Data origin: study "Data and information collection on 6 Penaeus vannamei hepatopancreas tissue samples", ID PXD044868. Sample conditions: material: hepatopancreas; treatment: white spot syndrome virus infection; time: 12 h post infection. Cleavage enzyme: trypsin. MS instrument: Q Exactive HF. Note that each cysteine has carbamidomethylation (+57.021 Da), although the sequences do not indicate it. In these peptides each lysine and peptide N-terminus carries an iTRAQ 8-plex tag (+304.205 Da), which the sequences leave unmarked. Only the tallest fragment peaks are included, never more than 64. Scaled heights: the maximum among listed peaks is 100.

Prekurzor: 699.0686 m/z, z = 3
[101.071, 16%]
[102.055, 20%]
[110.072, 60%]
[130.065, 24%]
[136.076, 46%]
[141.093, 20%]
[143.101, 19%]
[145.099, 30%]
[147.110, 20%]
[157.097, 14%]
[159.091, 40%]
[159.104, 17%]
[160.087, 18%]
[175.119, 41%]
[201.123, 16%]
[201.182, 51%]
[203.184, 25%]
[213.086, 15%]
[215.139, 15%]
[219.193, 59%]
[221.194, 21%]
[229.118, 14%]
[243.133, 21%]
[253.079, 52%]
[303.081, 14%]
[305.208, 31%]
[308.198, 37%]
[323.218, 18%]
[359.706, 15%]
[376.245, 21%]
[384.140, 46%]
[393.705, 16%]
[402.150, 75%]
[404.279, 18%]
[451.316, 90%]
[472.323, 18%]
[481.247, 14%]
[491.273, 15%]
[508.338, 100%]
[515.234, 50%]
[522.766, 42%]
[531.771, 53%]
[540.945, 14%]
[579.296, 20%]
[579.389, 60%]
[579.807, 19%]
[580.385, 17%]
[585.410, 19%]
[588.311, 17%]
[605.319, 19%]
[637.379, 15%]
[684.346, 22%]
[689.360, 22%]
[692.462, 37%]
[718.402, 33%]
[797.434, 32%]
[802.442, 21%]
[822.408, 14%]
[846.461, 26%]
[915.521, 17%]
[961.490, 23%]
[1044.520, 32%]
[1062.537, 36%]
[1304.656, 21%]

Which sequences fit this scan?
AN[Deamidated]NLQDTIEVIAGK
Assignment confidence: 0.95

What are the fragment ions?
101.071: imm Q; 102.055: imm E; 376.245: b1; 451.316: y1; 491.273: b2; 508.338: y2; 605.319: b3; 692.462: y4; 718.402: b4; 846.461: b5; 961.490: b6; 1044.520: b7-H2O; 1062.537: b7; 1304.656: b9

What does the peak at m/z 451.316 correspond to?
The signal at m/z 451.316 is annotated y1: the last residue (K), charge 1+.

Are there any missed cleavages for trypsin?
There are none.

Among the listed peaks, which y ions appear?
y1, y2 and y4.